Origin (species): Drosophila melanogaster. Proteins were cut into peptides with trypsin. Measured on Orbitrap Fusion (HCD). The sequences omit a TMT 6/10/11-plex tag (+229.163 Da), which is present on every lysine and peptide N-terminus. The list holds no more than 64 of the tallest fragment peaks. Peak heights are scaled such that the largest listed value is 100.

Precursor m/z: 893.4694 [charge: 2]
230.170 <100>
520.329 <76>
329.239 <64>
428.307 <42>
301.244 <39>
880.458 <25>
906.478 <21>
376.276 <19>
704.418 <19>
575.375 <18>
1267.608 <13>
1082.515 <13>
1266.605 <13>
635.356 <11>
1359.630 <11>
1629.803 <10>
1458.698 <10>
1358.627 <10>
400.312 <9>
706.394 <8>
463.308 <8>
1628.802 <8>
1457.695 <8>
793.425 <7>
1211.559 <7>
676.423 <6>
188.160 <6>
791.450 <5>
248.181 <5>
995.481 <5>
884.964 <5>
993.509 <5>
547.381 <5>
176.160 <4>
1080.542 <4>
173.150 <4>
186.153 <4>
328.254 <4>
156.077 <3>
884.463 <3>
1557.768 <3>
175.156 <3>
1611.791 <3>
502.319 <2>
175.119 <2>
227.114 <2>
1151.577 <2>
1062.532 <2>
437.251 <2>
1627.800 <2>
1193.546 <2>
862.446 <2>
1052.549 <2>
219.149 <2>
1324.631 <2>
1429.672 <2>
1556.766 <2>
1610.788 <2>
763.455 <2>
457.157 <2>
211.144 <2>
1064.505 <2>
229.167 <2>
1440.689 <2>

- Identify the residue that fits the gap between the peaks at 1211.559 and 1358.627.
  gap=147.068; residue=phenylalanine (F); residue mass=147.068

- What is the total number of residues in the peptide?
  A total of 13 residues.

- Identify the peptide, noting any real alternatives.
  VVFESDSSADGSK 0.99

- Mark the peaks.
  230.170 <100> [intact tag]
520.329 <76> [y3]
329.239 <64> [b1]
428.307 <42> [b2]
301.244 <39> [a1]
880.458 <25> [y7]
906.478 <21> [b6]
376.276 <19> [y1]
704.418 <19> [b4]
575.375 <18> [b3]
1267.608 <13> [b10 iso1]
1082.515 <13> [y9]
1266.605 <13> [b10]
635.356 <11> [y4]
1359.630 <11> [y11 iso1]
1629.803 <10> [unknown]
1458.698 <10> [y12 iso1]
1358.627 <10> [y11]
400.312 <9> [a2]
706.394 <8> [y5]
463.308 <8> [y2]
1628.802 <8> [unknown]
1457.695 <8> [y12]
793.425 <7> [y6]
1211.559 <7> [y10]
676.423 <6> [a4]
188.160 <6> [unknown]
791.450 <5> [b5]
248.181 <5> [unknown]
995.481 <5> [y8]
884.964 <5> [p-H2O(2+) iso1]
993.509 <5> [b7]
547.381 <5> [a3]
176.160 <4> [unknown]
1080.542 <4> [b8]
173.150 <4> [unknown]
186.153 <4> [unknown]
328.254 <4> [unknown]
156.077 <3> [unknown]
884.463 <3> [p-H2O(2+)]
1557.768 <3> [unknown]
175.156 <3> [unknown]
1611.791 <3> [unknown]
502.319 <2> [y3-H2O]
175.119 <2> [unknown]
227.114 <2> [unknown]
1151.577 <2> [b9]
1062.532 <2> [b8-H2O]
437.251 <2> [unknown]
1627.800 <2> [unknown]
1193.546 <2> [y10-H2O]
862.446 <2> [y7-H2O]
1052.549 <2> [a8]
219.149 <2> [unknown]
1324.631 <2> [unknown]
1429.672 <2> [unknown]
1556.766 <2> [unknown]
1610.788 <2> [unknown]
763.455 <2> [a5]
457.157 <2> [unknown]
211.144 <2> [unknown]
1064.505 <2> [y9-H2O]
229.167 <2> [unknown]
1440.689 <2> [unknown]